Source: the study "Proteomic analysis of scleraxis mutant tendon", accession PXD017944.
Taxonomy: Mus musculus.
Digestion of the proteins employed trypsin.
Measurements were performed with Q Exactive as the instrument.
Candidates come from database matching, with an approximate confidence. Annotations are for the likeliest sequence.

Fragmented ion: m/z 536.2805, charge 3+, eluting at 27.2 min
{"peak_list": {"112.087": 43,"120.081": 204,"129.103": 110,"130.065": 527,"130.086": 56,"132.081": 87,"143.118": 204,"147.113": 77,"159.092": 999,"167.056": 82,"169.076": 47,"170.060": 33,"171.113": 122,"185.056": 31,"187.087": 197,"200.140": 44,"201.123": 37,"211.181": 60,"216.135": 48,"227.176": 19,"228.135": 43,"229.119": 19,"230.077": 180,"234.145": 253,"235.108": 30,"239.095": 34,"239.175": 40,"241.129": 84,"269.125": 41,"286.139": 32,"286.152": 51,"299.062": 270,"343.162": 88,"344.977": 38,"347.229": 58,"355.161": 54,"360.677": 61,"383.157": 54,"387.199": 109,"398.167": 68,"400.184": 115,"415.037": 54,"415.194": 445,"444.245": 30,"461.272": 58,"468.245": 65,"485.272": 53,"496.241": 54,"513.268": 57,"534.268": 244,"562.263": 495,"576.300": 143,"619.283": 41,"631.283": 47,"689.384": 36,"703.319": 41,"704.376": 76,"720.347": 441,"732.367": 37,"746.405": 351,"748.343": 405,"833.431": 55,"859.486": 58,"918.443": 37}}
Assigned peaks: 147.113 -> y1 | 234.145 -> y2 | 347.229 -> y3 | 461.272 -> y4 | 576.300 -> y5 | 689.384 -> y6 | 746.405 -> y7 | 859.486 -> y8 | 286.152 -> b2 | 415.194 -> b3 | 562.263 -> b4 | 748.343 -> b5 | 918.443 -> b7 | 129.103 -> y1-H2O | 130.086 -> y1-NH3 | 216.135 -> y2-H2O | 444.245 -> y4-NH3 | 269.125 -> b2-NH3 | 398.167 -> b3-NH3 | 387.199 -> a3 | 534.268 -> a4 | 720.347 -> a5 | 143.118 -> int LG-CO | 171.113 -> int LG | 200.140 -> int NL-CO | 201.123 -> int LS | 228.135 -> int NL | 229.119 -> int LD | 230.077 -> int DN | 286.139 -> int GLD | 343.162 -> int LDN | 400.184 -> int GLDN | 112.087 -> imm R-NH3 | 120.081 -> imm F | 159.092 -> imm W
Likeliest peptide: REEFWLGLDNLSK (confidence 0.99)
Mods: none
Calculated mass: 1605.8151 Da
From protein: Tenascin (Tnc, Q80YX1)
Residues: 1960-1972
Neutral mass: 1605.820 Da
Order taken from the database: R1-E2